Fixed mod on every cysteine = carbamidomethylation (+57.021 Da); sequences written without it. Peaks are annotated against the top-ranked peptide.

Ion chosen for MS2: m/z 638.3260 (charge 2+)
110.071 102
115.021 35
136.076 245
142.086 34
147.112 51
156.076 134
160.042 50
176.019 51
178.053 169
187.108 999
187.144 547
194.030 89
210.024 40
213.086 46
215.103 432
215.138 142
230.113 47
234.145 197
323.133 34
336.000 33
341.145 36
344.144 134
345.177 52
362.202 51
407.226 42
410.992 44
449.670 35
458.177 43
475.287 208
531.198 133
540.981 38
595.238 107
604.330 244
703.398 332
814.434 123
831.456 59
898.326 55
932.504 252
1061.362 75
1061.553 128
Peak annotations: a2 at 187.108, b2 at 215.103, y8 at 932.504, y5 at 604.330, y4 at 475.287, b3 at 344.144, y9 at 1061.553, y3-NH3 at 345.177, y3 at 362.202, y1 at 147.112
Peptide matches:
- VDEISQEISQK (prob. 98%)
Explained intensity: 45%
Neutral mass: 1274.637 Da
Stretches of unproven order: V1-D2, I4-Q6, S9-Q10

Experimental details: Proteins were proteolysed with trypsin.